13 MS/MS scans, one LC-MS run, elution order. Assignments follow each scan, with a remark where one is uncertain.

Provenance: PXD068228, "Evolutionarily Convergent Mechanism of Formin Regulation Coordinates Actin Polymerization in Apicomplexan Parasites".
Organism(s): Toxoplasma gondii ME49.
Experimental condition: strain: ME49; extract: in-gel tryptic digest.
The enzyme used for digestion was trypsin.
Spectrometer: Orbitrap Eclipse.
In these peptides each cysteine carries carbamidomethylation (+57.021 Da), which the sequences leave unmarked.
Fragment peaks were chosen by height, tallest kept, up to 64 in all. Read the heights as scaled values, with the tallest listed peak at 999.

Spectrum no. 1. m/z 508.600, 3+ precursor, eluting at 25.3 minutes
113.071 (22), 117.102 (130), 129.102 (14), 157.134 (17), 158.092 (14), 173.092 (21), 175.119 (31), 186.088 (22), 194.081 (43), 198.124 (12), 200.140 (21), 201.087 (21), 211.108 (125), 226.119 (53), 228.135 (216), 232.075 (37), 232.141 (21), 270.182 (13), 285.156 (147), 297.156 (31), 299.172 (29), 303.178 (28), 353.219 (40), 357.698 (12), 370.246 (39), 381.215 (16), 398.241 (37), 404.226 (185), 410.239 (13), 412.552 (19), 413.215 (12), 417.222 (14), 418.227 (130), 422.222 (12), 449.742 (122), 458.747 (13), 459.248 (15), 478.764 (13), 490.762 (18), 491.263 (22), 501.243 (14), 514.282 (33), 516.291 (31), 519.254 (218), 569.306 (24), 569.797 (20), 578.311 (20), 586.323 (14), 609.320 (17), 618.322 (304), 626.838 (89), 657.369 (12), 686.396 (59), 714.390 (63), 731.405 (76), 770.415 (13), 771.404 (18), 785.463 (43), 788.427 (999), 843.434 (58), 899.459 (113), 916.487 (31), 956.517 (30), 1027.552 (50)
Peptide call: EAAPQALEGAERPGK
Certainty: firm, 99%
Protein's organism: Toxoplasma gondii
Identified fragments:
- y1-H2O, 129.102
- a2, 173.092
- b2, 201.087
- y5-NH3++, 285.156
- int. APQ, 297.156
- y7++, 357.698
- int. PQAL, 410.239
- y8-H2O++, 413.215
- y12+++, 418.227
- y8++, 422.222
- y9++, 478.764
- y10++, 514.282
- y5-NH3, 569.306
- y11-NH3++, 569.797
- y11++, 578.311
- y12-NH3++, 618.322
- y12++, 626.838
- y6, 657.369
- y7, 714.390
- y8, 843.434
- y9, 956.517
- y10, 1027.552
Likely also present: VQGLVDTAGR (2+, m/z 508.28): y1 175.119, b2 228.135, y2 232.141, y3 303.178, b4 398.241, y4 404.226, y5 519.254, y7 731.405, y8 788.427, y9 916.487

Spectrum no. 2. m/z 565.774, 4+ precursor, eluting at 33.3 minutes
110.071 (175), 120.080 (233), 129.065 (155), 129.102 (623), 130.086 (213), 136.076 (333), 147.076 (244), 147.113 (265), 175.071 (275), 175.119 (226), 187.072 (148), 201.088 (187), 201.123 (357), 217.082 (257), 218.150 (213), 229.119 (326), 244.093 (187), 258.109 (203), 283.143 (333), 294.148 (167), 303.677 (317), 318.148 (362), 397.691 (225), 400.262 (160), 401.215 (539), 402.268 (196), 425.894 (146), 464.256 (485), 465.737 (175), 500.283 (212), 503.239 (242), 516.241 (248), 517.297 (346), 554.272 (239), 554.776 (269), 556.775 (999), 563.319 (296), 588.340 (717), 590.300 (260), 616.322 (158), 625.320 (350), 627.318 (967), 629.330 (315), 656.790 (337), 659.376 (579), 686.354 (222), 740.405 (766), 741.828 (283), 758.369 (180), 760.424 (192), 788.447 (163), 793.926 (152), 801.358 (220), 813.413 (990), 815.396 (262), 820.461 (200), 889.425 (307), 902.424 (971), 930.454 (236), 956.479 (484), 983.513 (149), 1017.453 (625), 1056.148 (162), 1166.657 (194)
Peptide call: DGKEEAENARPDTSTAADALAK
Certainty: good, 90%
Protein's organism: Toxoplasma gondii
Identified fragments:
- y1-H2O, 129.102
- y1-NH3, 130.086
- y1, 147.113
- y2-NH3, 201.123
- y2, 218.150
- int. AAD, 258.109
- b3-H2O, 283.143
- y4, 402.268
- y5, 517.297
- y6, 588.340
- b12++, 656.790
- y7, 659.376
- b14-H2O++, 741.828
- y8, 760.424
- b15++, 801.358

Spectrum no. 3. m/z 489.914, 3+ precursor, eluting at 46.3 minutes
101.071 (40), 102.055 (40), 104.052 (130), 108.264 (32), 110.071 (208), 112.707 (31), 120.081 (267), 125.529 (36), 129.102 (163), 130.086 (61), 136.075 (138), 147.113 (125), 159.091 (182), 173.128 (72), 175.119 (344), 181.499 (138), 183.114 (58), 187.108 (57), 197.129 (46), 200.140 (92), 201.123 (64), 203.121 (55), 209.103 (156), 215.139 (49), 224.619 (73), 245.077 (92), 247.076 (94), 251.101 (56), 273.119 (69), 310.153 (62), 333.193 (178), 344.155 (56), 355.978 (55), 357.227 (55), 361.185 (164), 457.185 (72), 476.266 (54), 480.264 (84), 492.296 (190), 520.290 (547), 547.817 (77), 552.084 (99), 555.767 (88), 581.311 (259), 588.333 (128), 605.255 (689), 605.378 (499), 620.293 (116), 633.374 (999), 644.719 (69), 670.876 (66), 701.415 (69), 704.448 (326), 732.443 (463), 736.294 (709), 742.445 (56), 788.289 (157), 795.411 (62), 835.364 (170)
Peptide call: RVTYLVMDEADR
Certainty: firm, 99%
Protein's organism: Toxoplasma gondii
Identified fragments:
- imm E, 102.055
- imm M, 104.052
- b2-NH3++, 120.081
- imm Y, 136.075
- int. VT-CO, 173.128
- y1, 175.119
- int. VT-H2O, 183.114
- int. VT, 201.123
- int. DE, 245.077
- int. MD, 247.076
- y2-NH3, 273.119
- y3-NH3, 344.155
- b3, 357.227
- y3, 361.185
- a4, 492.296
- b4, 520.290
- y5, 605.255
- a5, 605.378
- b5, 633.374
- a6, 704.448
- b6, 732.443
- y6, 736.294
- y7, 835.364

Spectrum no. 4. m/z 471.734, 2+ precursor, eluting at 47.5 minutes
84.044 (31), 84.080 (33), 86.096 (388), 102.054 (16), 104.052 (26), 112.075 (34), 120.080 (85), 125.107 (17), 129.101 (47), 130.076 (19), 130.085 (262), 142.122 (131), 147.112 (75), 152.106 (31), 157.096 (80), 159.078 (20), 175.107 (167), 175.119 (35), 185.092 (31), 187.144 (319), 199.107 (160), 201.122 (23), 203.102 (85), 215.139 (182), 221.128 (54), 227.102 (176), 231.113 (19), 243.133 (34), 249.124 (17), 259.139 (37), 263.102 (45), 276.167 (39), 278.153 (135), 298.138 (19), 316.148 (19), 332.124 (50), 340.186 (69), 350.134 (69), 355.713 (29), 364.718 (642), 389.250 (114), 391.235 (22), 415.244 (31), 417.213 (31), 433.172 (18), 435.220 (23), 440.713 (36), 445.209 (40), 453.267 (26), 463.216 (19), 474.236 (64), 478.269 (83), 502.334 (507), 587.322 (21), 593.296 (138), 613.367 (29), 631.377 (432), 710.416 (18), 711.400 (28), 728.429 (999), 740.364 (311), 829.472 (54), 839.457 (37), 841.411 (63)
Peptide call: TTFDSIMK
Certainty: firm, 99%
Protein's organism: Toxoplasma gondii
Identified fragments:
- imm K-NH3, 84.080
- imm L/I, 86.096
- imm M, 104.052
- imm F, 120.080
- y1-H2O, 129.101
- y1-NH3, 130.085
- y1, 147.112
- a2, 175.107
- b2-H2O, 185.092
- b2, 203.102
- y2, 278.153
- int. DSI-H2O, 298.138
- int. DSI, 316.148
- int. FDS-H2O, 332.124
- int. FDS, 350.134
- y3, 391.235
- prec-NH3++, 463.216
- y4, 478.269
- y5, 593.296
- y6, 740.364
- y7, 841.411

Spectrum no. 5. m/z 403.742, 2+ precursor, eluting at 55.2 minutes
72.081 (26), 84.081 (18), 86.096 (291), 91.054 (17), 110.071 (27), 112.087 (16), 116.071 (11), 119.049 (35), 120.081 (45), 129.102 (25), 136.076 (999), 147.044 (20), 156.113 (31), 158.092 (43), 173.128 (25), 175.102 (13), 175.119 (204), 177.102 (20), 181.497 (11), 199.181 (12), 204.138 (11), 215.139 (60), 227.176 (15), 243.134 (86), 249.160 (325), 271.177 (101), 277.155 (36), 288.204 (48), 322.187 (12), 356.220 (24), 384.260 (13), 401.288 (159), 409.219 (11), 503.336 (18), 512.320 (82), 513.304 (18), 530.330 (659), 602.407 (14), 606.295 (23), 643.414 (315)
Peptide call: YLAQIAK
Certainty: fair, 75%
Identified fragments:
- imm K-NH3, 84.081
- imm L/I, 86.096
- y1-H2O, 129.102
- imm Y, 136.076
- a2, 249.160
- b2, 277.155
- y5-NH3, 513.304
- y5, 530.330
- y6, 643.414

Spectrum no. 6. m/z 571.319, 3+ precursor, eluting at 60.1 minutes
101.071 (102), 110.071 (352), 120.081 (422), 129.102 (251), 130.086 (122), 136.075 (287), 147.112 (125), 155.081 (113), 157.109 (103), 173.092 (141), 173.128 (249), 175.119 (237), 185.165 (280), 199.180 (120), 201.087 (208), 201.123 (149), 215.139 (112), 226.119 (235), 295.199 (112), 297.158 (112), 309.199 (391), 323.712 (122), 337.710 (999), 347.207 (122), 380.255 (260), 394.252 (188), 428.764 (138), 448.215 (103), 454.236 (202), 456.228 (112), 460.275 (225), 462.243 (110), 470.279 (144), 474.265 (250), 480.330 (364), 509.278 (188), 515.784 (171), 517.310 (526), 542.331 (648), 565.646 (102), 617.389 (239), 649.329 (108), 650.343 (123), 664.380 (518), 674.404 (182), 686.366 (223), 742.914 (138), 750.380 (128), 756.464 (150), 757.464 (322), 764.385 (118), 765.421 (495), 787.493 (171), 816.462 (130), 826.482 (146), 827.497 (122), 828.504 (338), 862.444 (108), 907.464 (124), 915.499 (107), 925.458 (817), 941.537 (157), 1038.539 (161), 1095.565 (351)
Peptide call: RPILHGLCTFGIATR
Certainty: firm, 99%
Protein's organism: Toxoplasma gondii
Identified fragments:
- imm H, 110.071
- imm F, 120.081
- int. AT-H2O, 155.081
- y1-H2O, 157.109
- int. AT, 173.092
- y1, 175.119
- b5++, 309.199
- b6++, 337.710
- y3, 347.207
- b7++, 394.252
- b8++, 474.265
- b4, 480.330
- b9-H2O++, 515.784
- y5, 517.310
- prec-NH3+++, 565.646
- b5, 617.389
- y6, 664.380
- b6, 674.404
- y7, 765.421
- b7, 787.493
- y8, 925.458
- y9, 1038.539
- y10, 1095.565

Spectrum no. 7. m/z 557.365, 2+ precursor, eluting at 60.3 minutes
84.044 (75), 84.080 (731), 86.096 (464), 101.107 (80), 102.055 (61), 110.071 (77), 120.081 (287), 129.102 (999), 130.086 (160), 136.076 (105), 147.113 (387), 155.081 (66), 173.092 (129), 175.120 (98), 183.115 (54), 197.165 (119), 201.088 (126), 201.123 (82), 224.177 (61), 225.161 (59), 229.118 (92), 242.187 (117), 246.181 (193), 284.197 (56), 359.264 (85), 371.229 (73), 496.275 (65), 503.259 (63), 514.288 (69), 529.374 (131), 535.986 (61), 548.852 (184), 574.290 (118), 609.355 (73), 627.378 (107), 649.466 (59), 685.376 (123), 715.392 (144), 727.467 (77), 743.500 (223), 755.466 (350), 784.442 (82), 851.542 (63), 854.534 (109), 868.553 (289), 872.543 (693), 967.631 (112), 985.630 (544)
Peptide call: KLETLGLLVK
Certainty: firm, 99%
Protein's organism: Toxoplasma gondii
Identified fragments:
- imm E-H2O, 84.044
- imm K-NH3, 84.080
- imm L/I, 86.096
- a1, 101.107
- imm E, 102.055
- y1-H2O, 129.102
- y1-NH3, 130.086
- y1, 147.113
- b2-H2O, 224.177
- b2-NH3, 225.161
- b2, 242.187
- y2, 246.181
- int. LGL, 284.197
- y3, 359.264
- b3, 371.229
- y5, 529.374
- prec-NH3++, 548.852
- a7, 727.467
- y7, 743.500
- b7, 755.466
- y8-H2O, 854.534
- b8, 868.553
- y8, 872.543
- b9, 967.631
- y9, 985.630

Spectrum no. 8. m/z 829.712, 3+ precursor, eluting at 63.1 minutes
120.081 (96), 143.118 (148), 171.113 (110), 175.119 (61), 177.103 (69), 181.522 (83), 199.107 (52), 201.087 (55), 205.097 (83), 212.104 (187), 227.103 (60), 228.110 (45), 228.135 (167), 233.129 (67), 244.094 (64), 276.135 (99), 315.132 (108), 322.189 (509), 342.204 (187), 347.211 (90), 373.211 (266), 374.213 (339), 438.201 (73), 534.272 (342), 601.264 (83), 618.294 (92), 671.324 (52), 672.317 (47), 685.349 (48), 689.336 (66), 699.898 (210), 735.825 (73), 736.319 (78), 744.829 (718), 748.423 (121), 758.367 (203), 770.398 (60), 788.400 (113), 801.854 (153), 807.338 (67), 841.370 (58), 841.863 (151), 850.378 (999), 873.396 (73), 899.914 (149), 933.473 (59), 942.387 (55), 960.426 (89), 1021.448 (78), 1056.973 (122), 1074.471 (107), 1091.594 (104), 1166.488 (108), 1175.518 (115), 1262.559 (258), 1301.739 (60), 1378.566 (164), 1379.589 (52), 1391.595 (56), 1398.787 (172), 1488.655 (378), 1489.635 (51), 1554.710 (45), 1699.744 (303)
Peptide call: AVGFAENVPNPESTNSDSHPDFR
Certainty: firm, 99%
Protein's organism: Toxoplasma gondii
Identified fragments:
- imm F, 120.081
- a2, 143.118
- b2, 171.113
- y1, 175.119
- int. GF-CO, 177.103
- int. AE, 201.087
- int. GF, 205.097
- int. PN, 212.104
- int. PE, 227.103
- b3, 228.135
- int. EN, 244.094
- int. GFA, 276.135
- int. AEN, 315.132
- y2, 322.189
- int. PNPE, 438.201
- y4, 534.272
- y5, 671.324
- b7-NH3, 672.317
- b7, 689.336
- y13-H2O++, 735.825
- y13-NH3++, 736.319
- y13++, 744.829
- y6, 758.367
- b8-H2O, 770.398
- b8, 788.400
- y14++, 801.854
- y15-H2O++, 841.370
- y15-NH3++, 841.863
- y15++, 850.378
- y7, 873.396
- y16++, 899.914
- y8, 960.426
- y18++, 1021.448
- y19++, 1056.973
- y9, 1074.471
- y10, 1175.518
- y11, 1262.559
- y12, 1391.595
- y13, 1488.655
- y15, 1699.744

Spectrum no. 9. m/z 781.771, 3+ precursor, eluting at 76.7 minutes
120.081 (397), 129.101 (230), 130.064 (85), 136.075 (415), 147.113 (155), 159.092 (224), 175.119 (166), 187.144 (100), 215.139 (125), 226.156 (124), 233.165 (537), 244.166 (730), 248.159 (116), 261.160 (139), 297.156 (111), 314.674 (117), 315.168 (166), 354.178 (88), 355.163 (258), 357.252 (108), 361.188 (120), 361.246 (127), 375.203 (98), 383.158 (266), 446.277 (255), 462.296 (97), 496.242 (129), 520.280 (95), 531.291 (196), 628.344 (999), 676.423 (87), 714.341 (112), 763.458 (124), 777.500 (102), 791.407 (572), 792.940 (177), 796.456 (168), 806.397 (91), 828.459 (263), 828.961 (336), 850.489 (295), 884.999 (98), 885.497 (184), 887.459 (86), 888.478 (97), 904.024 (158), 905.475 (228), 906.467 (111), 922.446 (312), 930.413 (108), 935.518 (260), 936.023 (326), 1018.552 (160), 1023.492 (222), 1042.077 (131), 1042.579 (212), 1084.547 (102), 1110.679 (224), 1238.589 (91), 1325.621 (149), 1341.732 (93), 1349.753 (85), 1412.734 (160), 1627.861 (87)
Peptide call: FLGGVTIANGGVM[+15.9949]PHVHAVLLPK
Certainty: firm, 99%
Protein's organism: Toxoplasma gondii
Identified fragments:
- imm F, 120.081
- y1-H2O, 129.101
- y1, 147.113
- y2-H2O, 226.156
- a2, 233.165
- y2, 244.166
- b2, 261.160
- int. GGVT, 315.168
- y3, 357.252
- b4, 375.203
- y7, 777.500
- y15++, 792.940
- y16-CH4SO++, 796.456
- y16++, 828.459
- y16++ isotope, 828.961
- y17++, 884.999
- y17++ isotope, 885.497
- y18++, 935.518
- y18++ isotope, 936.023
- y21++, 1042.077
- y21++ isotope, 1042.579
- y10, 1110.679

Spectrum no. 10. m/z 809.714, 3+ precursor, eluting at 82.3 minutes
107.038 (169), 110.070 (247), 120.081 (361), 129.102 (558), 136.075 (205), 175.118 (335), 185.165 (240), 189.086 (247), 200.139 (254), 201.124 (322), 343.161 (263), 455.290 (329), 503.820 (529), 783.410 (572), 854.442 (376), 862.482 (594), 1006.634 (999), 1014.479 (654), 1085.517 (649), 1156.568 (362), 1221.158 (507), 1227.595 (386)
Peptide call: GGGSPTEGSDLLEAAACASDAVHVR
Certainty: good, 90%
Protein's organism: Toxoplasma gondii
Identified fragments:
- imm H, 110.070
- y1, 175.118
- int. GSPT, 343.161
- y7, 783.410
- y8, 854.442
- y9, 1014.479
- y10, 1085.517
- y11, 1156.568
- y12, 1227.595

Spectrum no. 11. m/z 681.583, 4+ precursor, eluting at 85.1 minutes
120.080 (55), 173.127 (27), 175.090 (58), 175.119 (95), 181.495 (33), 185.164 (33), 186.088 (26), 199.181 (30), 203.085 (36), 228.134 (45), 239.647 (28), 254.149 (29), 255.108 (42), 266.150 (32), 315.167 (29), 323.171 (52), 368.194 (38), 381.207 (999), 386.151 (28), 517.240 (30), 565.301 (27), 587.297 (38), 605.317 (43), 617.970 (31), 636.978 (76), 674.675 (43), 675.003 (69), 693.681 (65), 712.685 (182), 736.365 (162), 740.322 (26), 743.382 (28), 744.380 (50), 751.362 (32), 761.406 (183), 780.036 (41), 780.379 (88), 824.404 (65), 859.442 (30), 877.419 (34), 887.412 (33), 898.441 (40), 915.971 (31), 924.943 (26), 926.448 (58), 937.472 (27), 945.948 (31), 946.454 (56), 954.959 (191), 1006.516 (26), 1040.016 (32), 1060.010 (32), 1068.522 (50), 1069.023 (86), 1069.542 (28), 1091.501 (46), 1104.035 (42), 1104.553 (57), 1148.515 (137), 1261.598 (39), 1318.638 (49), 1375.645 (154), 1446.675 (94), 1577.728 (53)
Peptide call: GGLSAMAGGLGGFFNQERPDPGEFRR
Certainty: firm, 99%
Protein's organism: Toxoplasma gondii
Identified fragments:
- imm F, 120.080
- int. AM-CO, 175.090
- y1, 175.119
- int. AGG, 186.088
- int. AM, 203.085
- b3, 228.134
- y3++, 239.647
- b4, 315.167
- b5-H2O, 368.194
- y6++, 381.207
- b6, 517.240
- y9++, 565.301
- int. PGEFR, 587.297
- y15+++, 617.970
- y16+++, 636.978
- y17+++, 674.675
- y17+++ isotope, 675.003
- y18+++, 693.681
- y19+++, 712.685
- y20+++, 736.365
- y6-H2O, 743.382
- y6-NH3, 744.380
- y6, 761.406
- y21+++, 780.036
- y13++, 824.404
- y15++, 926.448
- y16-H2O++, 945.948
- y16-NH3++, 946.454
- y16++, 954.959
- y18++, 1040.016
- y19-NH3++, 1060.010
- y19++, 1068.522
- y19++ isotope, 1069.023
- y20++, 1104.035
- b17-NH3, 1577.728

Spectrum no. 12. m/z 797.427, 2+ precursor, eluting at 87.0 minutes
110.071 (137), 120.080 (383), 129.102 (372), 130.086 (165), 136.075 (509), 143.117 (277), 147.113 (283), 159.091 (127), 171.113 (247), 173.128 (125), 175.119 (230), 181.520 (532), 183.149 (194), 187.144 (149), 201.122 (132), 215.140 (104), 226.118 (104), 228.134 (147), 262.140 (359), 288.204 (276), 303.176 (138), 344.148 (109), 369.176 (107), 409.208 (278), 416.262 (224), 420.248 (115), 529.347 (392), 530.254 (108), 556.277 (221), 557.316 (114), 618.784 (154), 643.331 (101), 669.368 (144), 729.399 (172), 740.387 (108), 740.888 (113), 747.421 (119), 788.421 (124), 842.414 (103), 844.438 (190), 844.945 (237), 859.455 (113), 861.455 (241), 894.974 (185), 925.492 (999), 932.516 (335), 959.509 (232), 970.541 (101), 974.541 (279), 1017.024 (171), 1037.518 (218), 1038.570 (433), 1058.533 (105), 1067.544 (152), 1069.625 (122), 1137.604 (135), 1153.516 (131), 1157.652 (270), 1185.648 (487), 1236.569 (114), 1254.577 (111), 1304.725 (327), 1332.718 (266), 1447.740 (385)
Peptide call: ITWRPGVDIFFDK
Certainty: firm, 99%
Identified fragments:
- imm F, 120.080
- y1-H2O, 129.102
- y1-NH3, 130.086
- y1, 147.113
- imm W, 159.091
- a2, 187.144
- b2, 215.140
- y2, 262.140
- int. PGVD, 369.176
- y3, 409.208
- y4, 556.277
- b4, 557.316
- y5, 669.368
- y12++, 740.888
- prec-H2O++, 788.421
- b8, 925.492
- y9, 1037.518
- b9, 1038.570
- a10, 1157.652
- b10, 1185.648
- a11, 1304.725
- b11, 1332.718
- b12, 1447.740

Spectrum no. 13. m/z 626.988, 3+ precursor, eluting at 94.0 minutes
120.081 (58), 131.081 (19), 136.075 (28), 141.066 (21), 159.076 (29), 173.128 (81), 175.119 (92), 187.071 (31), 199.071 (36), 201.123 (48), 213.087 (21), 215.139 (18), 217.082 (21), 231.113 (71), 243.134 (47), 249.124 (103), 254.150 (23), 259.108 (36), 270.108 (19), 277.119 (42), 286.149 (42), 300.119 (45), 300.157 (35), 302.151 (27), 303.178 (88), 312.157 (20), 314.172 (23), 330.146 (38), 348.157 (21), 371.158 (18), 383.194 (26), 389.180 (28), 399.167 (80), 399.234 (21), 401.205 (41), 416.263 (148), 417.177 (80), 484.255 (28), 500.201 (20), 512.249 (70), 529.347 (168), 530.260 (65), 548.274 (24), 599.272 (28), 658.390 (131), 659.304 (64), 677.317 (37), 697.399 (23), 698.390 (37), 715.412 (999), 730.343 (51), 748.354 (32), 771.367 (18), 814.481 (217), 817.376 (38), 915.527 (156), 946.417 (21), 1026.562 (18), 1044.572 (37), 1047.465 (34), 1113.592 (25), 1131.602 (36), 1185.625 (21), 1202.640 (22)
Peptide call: EFASLEASETVGELLQR
Certainty: firm, 99%
Protein's organism: Toxoplasma gondii
Identified fragments:
- imm F, 120.081
- int. AS-CO, 131.081
- int. AS-H2O, 141.066
- int. AS, 159.076
- int. SL-CO, 173.128
- y1, 175.119
- int. GE, 187.071
- int. SE-H2O, 199.071
- int. SL, 201.123
- int. LE-CO, 215.139
- int. SE, 217.082
- int. LE, 243.134
- a2, 249.124
- b2-H2O, 259.108
- b2, 277.119
- y2-NH3, 286.149
- int. GEL, 300.157
- y2, 303.178
- int. LEA, 314.172
- b3-H2O, 330.146
- b3, 348.157
- y3-NH3, 399.234
- int. ASLE, 401.205
- y3, 416.263
- b4-H2O, 417.177
- y4, 529.347
- b5-H2O, 530.260
- b5, 548.274
- y5, 658.390
- b6-H2O, 659.304
- b6, 677.317
- y6-H2O, 697.399
- y6-NH3, 698.390
- y6, 715.412
- b7-H2O, 730.343
- b7, 748.354
- y7, 814.481
- b8-H2O, 817.376
- y8, 915.527
- b9-H2O, 946.417
- y9-H2O, 1026.562
- y9, 1044.572
- b10-H2O, 1047.465
- y10-H2O, 1113.592
- y10, 1131.602
- y11, 1202.640